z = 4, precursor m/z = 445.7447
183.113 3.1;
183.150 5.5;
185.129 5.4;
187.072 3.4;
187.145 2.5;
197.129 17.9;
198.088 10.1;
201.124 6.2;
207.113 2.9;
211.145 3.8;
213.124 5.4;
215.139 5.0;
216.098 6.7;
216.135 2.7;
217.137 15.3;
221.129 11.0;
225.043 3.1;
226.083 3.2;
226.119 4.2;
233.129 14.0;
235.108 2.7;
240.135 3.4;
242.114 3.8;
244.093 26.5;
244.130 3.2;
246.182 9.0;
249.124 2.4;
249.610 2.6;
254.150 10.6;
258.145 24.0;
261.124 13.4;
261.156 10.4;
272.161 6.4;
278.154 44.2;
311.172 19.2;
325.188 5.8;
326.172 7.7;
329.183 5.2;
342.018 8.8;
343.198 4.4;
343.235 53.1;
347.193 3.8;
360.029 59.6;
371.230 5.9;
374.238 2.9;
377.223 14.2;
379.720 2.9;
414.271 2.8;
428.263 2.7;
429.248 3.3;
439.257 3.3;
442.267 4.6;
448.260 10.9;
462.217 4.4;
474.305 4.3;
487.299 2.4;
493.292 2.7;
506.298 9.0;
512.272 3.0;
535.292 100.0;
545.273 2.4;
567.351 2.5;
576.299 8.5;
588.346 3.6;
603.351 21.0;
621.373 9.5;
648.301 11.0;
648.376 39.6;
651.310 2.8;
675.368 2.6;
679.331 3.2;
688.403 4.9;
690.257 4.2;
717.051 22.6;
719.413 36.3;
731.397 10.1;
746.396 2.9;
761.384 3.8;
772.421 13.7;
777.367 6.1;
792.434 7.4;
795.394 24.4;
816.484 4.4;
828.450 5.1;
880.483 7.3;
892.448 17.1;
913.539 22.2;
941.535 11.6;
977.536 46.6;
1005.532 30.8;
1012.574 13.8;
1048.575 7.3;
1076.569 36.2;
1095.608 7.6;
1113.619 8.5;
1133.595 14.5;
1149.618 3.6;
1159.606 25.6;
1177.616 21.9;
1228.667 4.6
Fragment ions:
y2+ +VK: 246.18
y3+ +P: 343.24
y4+ +Y: 506.30
y5+ +P: 603.35
y9++: 493.29
b3+ +PGS: 242.11
b7+: 795.39
b8+ +P: 892.45
b9+ +I: 1005.53
b10+ +A: 1076.57
b11+ +T: 1177.62
b14+++ +PYP: 512.27
b7-CH4SO+: 731.40
b8-CH4SO+: 828.45
b9-CH4SO+: 941.54
b10-CH4SO+: 1012.57
b11-CH4SO+: 1113.62
b11-H2O+: 1159.61
a9+: 977.54
a10+: 1048.58
a11+: 1149.62
Candidate: PGSM[+15.9949]HLRPIATPYPVK
Probability correct: 95%
Elemental formula: C81H130N22O21S; Theoretical neutral mass: 1778.9502 Da; Share of listed intensity explained: 31%; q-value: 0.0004; Protein: Acetyl-CoA carboxylase (ACC1, Q00955); Protein positions: 1475-1490; Order not fixed by the main ion series: P1-S3, M4-R7, V15-K16

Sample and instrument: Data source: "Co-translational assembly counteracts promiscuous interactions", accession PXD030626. The analysed material came from Saccharomyces cerevisiae. Sample details: material: affinity pull-down eluate. The protease used was trypsin. The spectra were recorded on Orbitrap Fusion Lumos. Multiply charged fragments may be listed at their singly charged m/z, since the data were charge-deconvoluted.